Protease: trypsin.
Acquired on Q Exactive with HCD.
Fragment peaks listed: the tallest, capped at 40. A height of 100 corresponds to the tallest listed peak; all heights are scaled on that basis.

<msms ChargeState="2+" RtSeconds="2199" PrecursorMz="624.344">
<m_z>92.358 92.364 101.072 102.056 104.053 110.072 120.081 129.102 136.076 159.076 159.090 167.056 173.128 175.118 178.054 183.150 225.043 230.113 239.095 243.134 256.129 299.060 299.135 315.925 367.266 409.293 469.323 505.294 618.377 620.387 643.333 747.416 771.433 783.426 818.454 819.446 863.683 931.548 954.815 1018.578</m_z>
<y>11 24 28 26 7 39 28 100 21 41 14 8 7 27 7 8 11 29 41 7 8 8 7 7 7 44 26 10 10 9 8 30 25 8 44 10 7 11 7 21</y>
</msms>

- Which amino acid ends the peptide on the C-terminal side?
  The residue is arginine (R).

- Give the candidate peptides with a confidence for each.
  TGASLAEIMAKR
Match confidence: secure, 99%

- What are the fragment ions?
  102.056 is immonium E, 104.053 is immonium M, 159.076 is b2, 175.118 is y1, 230.113 is b3, 299.135 is b4-H2O, 505.294 is y4, 618.377 is y5, 747.416 is y6, 818.454 is y7, 931.548 is y8, 1018.578 is y9

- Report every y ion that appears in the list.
  y1, y4, y5, y6, y7, y8 and y9.